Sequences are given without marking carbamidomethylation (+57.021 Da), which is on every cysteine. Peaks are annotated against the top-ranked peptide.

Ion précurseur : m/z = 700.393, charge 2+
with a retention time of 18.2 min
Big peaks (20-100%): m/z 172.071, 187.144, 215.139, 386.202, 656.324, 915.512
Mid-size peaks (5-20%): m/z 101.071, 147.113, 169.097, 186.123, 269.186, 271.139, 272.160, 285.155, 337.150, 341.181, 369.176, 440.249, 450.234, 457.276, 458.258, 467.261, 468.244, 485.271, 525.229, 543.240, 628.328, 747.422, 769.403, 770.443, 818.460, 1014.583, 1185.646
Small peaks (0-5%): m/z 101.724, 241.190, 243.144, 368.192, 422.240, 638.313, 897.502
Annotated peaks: y1 147.11, PA internal 169.10, GN internal 172.07, a2 187.14, b2 215.14, GNV internal 271.14, b3 272.16, LGN internal 285.16, b4-H2O 368.19, b4-NH3 369.18, b4 386.20, a5 457.28, y9++ 458.26, b5-H2O 467.26, b5-NH3 468.24, b5 485.27, PASGTE internal 543.24, y7 747.42, y8 818.46, y9-H2O 897.50, y9 915.51, y10 1014.58, y12 1185.65
Peptide matches:
* TLGNVPASGTEIIK (99%)
Modifications: none | Molecular formula: C61H106N16O21 | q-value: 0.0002 | Taxon: Acetivibrio thermocellus | Neutral mass: 1398.771 Da | Order taken from the database: T1-L2, S8-I13

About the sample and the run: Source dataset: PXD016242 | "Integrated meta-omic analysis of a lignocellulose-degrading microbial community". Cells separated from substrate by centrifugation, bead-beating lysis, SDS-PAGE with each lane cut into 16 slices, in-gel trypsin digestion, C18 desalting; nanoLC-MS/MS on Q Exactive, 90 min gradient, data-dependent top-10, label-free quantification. Sample conditions: organism: SEM1b microbial consortium (Ruminiclostridium thermocellum, Coprothermobacter proteolyticus, Methanothermobacter thermautotrophicus and others); material: cells from culture; medium: spruce cellulose medium; time: 18 h. Protease: trypsin. Recorded with HCD fragmentation (instrument: Q Exactive).